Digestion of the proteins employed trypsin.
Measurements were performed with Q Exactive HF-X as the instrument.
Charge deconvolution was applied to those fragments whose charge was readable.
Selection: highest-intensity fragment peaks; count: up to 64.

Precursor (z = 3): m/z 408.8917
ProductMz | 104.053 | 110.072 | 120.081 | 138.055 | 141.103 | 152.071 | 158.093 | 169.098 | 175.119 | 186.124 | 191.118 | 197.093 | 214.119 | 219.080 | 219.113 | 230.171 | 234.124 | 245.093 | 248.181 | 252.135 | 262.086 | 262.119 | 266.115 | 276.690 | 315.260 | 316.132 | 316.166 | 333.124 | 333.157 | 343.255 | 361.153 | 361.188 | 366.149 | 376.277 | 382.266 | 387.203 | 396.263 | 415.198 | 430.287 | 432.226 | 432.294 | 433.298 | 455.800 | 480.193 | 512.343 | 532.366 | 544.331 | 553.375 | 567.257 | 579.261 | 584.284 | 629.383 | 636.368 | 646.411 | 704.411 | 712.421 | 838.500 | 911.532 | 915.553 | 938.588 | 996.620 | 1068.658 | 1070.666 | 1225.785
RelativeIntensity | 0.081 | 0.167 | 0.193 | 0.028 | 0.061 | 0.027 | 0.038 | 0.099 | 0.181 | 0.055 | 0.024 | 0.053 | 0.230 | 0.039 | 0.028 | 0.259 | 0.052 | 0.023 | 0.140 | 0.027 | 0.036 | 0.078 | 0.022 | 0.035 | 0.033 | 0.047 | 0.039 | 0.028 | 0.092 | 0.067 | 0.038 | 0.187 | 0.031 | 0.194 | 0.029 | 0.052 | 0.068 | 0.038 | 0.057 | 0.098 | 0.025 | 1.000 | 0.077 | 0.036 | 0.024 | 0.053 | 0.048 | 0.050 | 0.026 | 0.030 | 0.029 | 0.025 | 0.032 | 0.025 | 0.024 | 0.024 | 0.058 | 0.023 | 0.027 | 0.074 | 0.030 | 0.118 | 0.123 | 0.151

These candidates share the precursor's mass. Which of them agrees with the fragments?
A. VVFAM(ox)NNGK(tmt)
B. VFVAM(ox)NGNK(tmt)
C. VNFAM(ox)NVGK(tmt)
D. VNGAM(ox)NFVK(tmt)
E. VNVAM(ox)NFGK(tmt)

Candidate C.

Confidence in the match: 99%
Labelled peaks: 104.053 is immonium M, 120.081 is immonium F, 186.124 is a2, 191.118 is internal-FA-CO, 197.093 is b2-NH3, 214.119 is b2, 219.080 is internal-AM(ox), 219.113 is internal-FA, 230.171 is cleaved tag, 234.124 is internal-NF-CO, 262.086 is internal-M(ox)N, 262.119 is internal-NF, 333.124 is internal-AM(ox)N, 333.157 is internal-NFA, 361.153 is internal-M(ox)NV, 361.188 is b3, 366.149 is internal-FAM(ox), 376.277 is y1, 415.198 is b4-NH3, 432.226 is b4, 433.298 is y2, 480.193 is internal-NFAM(ox), 532.366 is y3, 579.261 is b5, 629.383 is y4-NH3, 646.411 is y4